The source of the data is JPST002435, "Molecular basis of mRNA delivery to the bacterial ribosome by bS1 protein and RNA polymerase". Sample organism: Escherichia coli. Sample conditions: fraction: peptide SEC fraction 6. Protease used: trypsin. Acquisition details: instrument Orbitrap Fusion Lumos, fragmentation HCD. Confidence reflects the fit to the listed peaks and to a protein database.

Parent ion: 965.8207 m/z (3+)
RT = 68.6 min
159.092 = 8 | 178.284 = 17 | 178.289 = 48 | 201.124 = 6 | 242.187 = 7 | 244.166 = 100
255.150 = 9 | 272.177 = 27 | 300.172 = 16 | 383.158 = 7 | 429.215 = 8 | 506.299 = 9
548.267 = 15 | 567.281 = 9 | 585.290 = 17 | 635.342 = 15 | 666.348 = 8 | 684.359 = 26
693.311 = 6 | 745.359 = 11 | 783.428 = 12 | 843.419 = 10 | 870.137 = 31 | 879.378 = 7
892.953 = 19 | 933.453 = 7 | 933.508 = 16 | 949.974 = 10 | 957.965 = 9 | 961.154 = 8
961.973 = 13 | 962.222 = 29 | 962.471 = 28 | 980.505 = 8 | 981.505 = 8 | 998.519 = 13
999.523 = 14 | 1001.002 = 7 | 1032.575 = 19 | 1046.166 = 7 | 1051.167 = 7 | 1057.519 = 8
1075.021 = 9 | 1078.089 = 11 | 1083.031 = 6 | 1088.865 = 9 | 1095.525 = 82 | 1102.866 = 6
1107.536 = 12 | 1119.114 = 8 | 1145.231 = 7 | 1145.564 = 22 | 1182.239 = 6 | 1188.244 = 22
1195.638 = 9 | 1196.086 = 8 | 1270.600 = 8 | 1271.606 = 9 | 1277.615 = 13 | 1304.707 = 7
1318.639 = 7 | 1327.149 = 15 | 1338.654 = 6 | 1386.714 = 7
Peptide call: EVGDLAVVNTPAGEASW[+3.9949]YVNAIEYVKP
Probability: 30%
Next best: nothing close
Peak identities: 244.166 y2, 506.299 y4, 635.342 y5, 933.508 y8, 1032.575 y9, 1195.638 y10, 585.290 b6, 684.359 b7, 783.428 b8, 998.519 b10, 383.158 b4-H2O, 567.281 b6-H2O, 666.348 b7-H2O, 980.505 b10-H2O, 201.124 a2, 159.092 imm(W), 981.505 b10-H2O 13C, 999.523 b10 13C